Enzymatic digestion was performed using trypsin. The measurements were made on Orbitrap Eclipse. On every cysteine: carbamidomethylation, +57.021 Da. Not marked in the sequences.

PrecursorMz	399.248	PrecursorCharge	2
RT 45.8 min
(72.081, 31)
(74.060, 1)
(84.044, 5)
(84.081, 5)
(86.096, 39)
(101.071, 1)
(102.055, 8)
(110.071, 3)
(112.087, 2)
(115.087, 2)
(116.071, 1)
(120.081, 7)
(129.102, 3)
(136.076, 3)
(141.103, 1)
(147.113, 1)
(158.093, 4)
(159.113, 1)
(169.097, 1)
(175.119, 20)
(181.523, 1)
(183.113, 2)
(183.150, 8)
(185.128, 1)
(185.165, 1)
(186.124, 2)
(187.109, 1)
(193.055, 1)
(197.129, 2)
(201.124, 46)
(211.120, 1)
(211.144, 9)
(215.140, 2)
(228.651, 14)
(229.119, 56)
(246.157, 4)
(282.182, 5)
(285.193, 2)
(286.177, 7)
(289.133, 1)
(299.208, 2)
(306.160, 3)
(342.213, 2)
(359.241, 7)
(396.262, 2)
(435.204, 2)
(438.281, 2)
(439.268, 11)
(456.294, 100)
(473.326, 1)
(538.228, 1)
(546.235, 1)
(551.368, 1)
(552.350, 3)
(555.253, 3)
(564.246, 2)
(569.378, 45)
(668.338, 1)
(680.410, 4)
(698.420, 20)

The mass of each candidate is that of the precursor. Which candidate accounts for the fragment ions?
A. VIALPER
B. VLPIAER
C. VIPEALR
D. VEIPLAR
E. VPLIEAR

D
Matched fragment ions of the b and y series: 2 for A, 2 for B, 3 for C, 9 for D and 5 for E.

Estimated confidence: firm, 99%
Fragment annotation: y1 175.119; y2 246.157; y3 359.241; y4 456.294; y4 2+ 228.651; y5 569.378; y5 2+ 285.193; y6 698.420; b2 229.119; y1-NH3 158.093; y3-NH3 342.213; y4-H2O 438.281; y4-NH3 439.268; y6-H2O 680.410; a2 201.124; internal-IP-CO 183.150; internal-LA 185.128; internal-IP 211.144; internal-PLA 282.182; imm. V 72.081; imm. E-H2O 84.044; imm. L/I 86.096; imm. E 102.055; imm. R-NH3 112.087
Probable co-eluting peptide: KSSDHIFTIEEMR [z=4] - y2 306.160; y3 435.204; b5 555.253; y4 564.246; b6 668.338